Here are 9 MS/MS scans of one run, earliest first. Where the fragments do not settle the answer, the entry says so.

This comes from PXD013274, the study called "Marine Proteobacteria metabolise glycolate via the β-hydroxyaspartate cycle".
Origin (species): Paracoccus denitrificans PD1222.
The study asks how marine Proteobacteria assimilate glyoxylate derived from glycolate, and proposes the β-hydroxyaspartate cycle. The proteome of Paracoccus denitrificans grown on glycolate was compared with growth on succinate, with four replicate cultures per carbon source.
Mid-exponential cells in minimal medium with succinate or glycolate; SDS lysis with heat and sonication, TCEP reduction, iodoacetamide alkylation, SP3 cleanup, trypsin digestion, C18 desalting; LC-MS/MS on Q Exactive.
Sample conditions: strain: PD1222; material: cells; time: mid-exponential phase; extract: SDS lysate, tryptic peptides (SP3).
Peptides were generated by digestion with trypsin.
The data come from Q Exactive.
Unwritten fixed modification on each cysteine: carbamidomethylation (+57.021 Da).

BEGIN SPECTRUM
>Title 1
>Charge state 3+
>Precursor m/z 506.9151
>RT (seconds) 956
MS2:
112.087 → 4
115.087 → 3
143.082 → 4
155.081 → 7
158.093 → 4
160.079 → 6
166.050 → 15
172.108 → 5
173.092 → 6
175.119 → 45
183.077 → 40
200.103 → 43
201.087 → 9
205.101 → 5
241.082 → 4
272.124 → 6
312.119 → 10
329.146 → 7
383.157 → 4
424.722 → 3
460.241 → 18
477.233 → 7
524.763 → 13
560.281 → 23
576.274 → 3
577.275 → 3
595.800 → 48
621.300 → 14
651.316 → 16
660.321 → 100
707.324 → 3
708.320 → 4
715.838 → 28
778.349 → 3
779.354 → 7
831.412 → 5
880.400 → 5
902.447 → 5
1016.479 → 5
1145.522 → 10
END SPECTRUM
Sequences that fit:
- AQEAAEAARPYADR (very strong, 99%)
Error: +0.8 ppm | Explained intensity: 85% | Protein: ATP synthase gamma chain (atpG, A1B8N9)
Annotated peaks: 660.321: y12 2+, 595.800: y11 2+, 175.119: y1, 200.103: b2, 183.077: b2-NH3, 715.838: y13-NH3 2+, 560.281: y10 2+, 460.241: y8 2+, 651.316: y12-H2O 2+, 621.300: y5, 524.763: y9 2+, 312.119: b3-NH3, 201.087: int(EA), 329.146: b3, 272.124: int(EAA), 173.092: int(EA-CO), 831.412: y7-NH3, 172.108: a2, 902.447: y8-NH3, 112.087: imm R-NH3, 383.157: b4-NH3, 143.082: int(AA), 158.093: y1-NH3, 115.087: int(AA-CO), 424.722: y7 2+

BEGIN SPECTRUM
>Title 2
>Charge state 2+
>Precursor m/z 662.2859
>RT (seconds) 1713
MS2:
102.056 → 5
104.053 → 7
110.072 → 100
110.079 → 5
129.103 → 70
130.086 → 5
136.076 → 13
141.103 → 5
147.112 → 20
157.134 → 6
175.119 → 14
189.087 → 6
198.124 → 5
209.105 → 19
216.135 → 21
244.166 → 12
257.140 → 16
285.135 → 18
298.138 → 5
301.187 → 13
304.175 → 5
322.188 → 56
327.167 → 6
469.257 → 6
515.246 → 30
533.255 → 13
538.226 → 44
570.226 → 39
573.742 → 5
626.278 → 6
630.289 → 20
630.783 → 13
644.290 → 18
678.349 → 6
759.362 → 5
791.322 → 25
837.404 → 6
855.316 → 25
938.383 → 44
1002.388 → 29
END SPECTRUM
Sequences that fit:
- LAHFCSM[+15.9949]CGPK (very strong, 99%)
Error: +0.2 ppm | Explained intensity: 76% | Protein: Phosphomethylpyrimidine synthase (thiC, A1B684)
Annotated peaks: 110.072: imm H, 129.103: y1-H2O, 322.188: b3, 538.226: y9-CH4SO 2+, 938.383: y8-CH4SO, 570.226: y9 2+, 1002.388: y8, 855.316: y7, 791.322: y7-CH4SO, 630.289: p-CH4SO 2+, 147.112: y1, 209.105: int(AH), 285.135: int(HF), 257.140: int(HF-CO), 301.187: y3, 244.166: y2, 104.053: imm M, 469.257: b4, 157.134: a2, 130.086: y1-NH3, 304.175: b3-H2O

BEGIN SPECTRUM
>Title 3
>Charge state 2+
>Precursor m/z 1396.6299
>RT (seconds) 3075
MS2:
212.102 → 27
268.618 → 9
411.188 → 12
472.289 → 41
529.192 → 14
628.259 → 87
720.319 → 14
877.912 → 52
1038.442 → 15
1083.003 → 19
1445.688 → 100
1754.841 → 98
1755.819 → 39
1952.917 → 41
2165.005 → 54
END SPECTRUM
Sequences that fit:
- SDDPNVPDPTPPDPSQDQTTSEPLSR (weak, 60%)
- anything else (weak, 40%)
Annotated peaks: 1445.688: y13, 1754.841: y16, 628.259: b6, 2165.005: y20, 877.912: y16 2+, 472.289: y4, 1952.917: y18, 212.102: int(PN), 1083.003: y20 2+, 1038.442: b10, 529.192: b5, 411.188: int(PDPT)

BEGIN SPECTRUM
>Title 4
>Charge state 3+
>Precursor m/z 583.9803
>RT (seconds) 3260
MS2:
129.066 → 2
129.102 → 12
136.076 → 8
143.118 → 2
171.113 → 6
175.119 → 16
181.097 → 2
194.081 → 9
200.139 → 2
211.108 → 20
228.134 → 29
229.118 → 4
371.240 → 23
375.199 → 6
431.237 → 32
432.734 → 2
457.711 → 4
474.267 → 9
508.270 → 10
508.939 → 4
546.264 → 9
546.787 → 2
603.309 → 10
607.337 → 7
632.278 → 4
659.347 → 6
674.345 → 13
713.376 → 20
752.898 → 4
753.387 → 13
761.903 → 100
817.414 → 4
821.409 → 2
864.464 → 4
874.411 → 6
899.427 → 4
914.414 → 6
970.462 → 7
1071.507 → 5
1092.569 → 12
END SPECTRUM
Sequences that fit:
- VQPPDRVEAVLDAGQR (strong, 90%)
Error: +1.2 ppm | Explained intensity: 65% | Protein: Pyridoxal phosphate homeostasis protein (Pden_2762, A1B5Q2)
Annotated peaks: 761.903: y14 2+, 431.237: y4, 228.134: b2, 211.108: b2-NH3, 713.376: y13 2+, 175.119: y1, 753.387: y14-NH3 2+, 508.270: y14 3+, 546.264: y5, 607.337: y11 2+, 171.113: int(AV), 659.347: y6, 817.414: y15-NH3 2+, 229.118: int(VE), 752.898: y14-H2O 2+, 200.139: a2, 143.118: int(AV-CO), 129.066: int(AG)
Further peaks fit a co-eluting peptide: DEIHHAAASFAEVAER [z=3] - 375.199: y3, 474.267: y4, 603.309: y5, 632.278: b5, 674.345: y6

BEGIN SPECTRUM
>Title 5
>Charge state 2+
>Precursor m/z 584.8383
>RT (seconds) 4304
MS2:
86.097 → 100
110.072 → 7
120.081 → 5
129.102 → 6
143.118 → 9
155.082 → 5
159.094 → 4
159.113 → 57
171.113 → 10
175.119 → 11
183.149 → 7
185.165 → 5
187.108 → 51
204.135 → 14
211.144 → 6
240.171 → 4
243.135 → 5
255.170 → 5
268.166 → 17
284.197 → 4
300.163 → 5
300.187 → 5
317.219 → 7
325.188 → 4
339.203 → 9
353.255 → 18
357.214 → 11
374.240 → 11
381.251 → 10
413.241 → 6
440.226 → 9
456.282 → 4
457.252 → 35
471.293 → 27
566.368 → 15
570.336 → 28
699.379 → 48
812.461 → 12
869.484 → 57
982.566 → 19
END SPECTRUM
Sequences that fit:
- SVIGIELPNAR (very strong, 99%)
Error: +0.7 ppm | Explained intensity: 74% | Protein: DNA translocase FtsK (Pden_2673, A1B5G6)
Annotated peaks: 86.097: imm L/I, 869.484: y8, 159.113: a2, 187.108: b2, 699.379: y6, 457.252: y4, 570.336: y5, 982.566: y9, 812.461: y7, 175.119: y1, 357.214: b4, 171.113: int(IG), 339.203: b4-H2O, 440.226: y4-NH3, 143.118: int(IG-CO), 183.149: int(LP-CO), 211.144: int(LP), 413.241: int(IGIE), 243.135: int(IE), 325.188: int(LPN), 284.197: int(IGI)

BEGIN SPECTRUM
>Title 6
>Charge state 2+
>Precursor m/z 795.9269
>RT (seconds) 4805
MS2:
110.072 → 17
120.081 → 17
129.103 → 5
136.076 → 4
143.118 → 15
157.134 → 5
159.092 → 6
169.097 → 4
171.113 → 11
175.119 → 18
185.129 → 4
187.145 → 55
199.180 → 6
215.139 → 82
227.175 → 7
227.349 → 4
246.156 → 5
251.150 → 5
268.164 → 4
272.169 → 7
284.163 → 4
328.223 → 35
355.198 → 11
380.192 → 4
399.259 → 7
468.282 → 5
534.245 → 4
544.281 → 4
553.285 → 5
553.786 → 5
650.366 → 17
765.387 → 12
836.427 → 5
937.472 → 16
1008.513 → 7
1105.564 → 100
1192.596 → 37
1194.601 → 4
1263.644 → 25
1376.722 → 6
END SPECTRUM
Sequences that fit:
- TLLASPATADFASVAR (very strong, 99%)
Error: -1.3 ppm | Explained intensity: 87% | Protein: Helicase domain protein (Pden_1526, A1B282)
Annotated peaks: 1105.564: y11, 215.139: b2, 187.145: a2, 1192.596: y12, 328.223: b3, 1263.644: y13, 175.119: y1, 120.081: imm F, 650.366: y6, 937.472: y9, 143.118: int(VA-CO), 765.387: y7, 171.113: int(VA), 399.259: b4, 227.175: int(LL), 1008.513: y10, 199.180: int(LL-CO), 1376.722: y14, 157.134: int(LA-CO), 553.786: y11 2+ M+1, 836.427: y8, 246.156: y2, 468.282: b5-H2O, 553.285: y11 2+, 185.129: int(LA), 544.281: y11-H2O 2+, 169.097: int(PA)

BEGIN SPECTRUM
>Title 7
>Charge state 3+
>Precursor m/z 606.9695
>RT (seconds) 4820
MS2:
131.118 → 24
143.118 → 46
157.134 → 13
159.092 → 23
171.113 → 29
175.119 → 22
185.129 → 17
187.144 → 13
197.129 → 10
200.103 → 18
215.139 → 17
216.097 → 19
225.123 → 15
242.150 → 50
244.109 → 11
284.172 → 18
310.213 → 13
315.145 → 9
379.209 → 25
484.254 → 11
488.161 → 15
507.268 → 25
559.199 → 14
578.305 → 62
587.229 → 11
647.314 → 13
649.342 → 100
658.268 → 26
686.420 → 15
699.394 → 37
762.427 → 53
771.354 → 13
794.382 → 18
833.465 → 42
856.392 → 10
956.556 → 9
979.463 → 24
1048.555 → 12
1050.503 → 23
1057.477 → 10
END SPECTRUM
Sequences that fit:
- VADDDAALSQALAAQGFR (very strong, 99%)
Error: -2.3 ppm | Explained intensity: 58% | Protein: GCN5-related N-acetyltransferase (Pden_1981, A1B3H9)
Annotated peaks: 649.342: y6, 578.305: y5, 762.427: y7, 143.118: a2, 833.465: y8, 171.113: b2, 658.268: b7, 507.268: y4, 379.209: y3, 175.119: y1, 216.097: int(SQ), 200.103: int(QA), 185.129: int(AL), 157.134: int(AL-CO), 771.354: b8, 1048.555: y10, 587.229: b6, 1057.477: b11
Further peaks fit a co-eluting peptide: IQLTLAQAGQFYAEHK [z=3] - 242.150: b2, 284.172: y2, 484.254: y4, 647.314: y5, 794.382: y6, 979.463: y8, 1050.503: y9

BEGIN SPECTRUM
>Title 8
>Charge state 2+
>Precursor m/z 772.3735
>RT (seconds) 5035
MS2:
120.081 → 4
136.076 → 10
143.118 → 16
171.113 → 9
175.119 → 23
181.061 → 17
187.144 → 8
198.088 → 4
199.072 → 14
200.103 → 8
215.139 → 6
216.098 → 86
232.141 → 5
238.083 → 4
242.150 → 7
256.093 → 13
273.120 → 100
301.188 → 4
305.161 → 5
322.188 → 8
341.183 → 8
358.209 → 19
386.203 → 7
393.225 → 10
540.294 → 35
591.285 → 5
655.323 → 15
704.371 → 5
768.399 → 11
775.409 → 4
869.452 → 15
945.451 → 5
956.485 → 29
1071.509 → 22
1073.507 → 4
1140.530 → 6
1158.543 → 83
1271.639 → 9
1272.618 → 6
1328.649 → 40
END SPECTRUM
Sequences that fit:
- SQGISDSTLDFAFR (very strong, 99%)
Error: +0.7 ppm | Explained intensity: 83% | Protein: Lytic murein transglycosylase (Pden_1653, A1B2K6)
Annotated peaks: 273.120: b3, 216.098: b2, 1158.543: y10, 1328.649: y12, 540.294: y4, 956.485: y8, 175.119: y1, 1071.509: y9, 358.209: a4, 655.323: y5, 869.452: y7, 199.072: b2-NH3, 256.093: b3-NH3, 768.399: y6, 393.225: y3, 1271.639: y11, 322.188: y2, 187.144: int(TL-CO), 386.203: b4, 1140.530: y10-H2O, 215.139: int(TL), 305.161: y2-NH3, 120.081: imm F, 198.088: b2-H2O
Further peaks fit a co-eluting peptide: GLATPVASLTGAGQSDLAISASGNR [z=3] - 171.113: b2, 242.150: b3, 591.285: y6, 704.371: y7, 775.409: y8

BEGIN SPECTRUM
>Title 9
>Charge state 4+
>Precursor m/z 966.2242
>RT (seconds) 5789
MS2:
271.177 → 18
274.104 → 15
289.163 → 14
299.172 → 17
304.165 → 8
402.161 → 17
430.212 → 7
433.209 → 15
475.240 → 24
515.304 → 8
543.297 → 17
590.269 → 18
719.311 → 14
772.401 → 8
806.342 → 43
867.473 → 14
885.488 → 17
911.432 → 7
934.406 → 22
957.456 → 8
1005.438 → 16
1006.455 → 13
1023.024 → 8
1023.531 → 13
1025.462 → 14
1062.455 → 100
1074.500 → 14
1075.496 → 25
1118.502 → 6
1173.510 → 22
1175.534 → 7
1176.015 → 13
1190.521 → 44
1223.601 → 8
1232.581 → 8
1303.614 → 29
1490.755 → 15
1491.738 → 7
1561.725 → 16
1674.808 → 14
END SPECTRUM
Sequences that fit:
- AGGIMLQTLPAASHAAPEGGTLQSADILQGAQSEDWNR (strong, 90%)
Error: -1.9 ppm | Explained intensity: 71% | Protein: Hsp33 protein (Pden_2573, A1B566)
Annotated peaks: 1062.455: y9, 1190.521: y10, 806.342: y6, 1303.614: y11, 475.240: y3, 934.406: y7, 590.269: y4, 271.177: a4, 402.161: int(QSAD), 543.297: b6, 885.488: b9, 299.172: b4, 1005.438: y8, 274.104: int(SAD), 719.311: y5, 867.473: b9-H2O, 289.163: y2, 1023.531: b22 2+ M+1, 772.401: b8, 1023.024: b22 2+, 957.456: y17-NH3 2+, 515.304: a6, 1223.601: b26 2+, 430.212: b5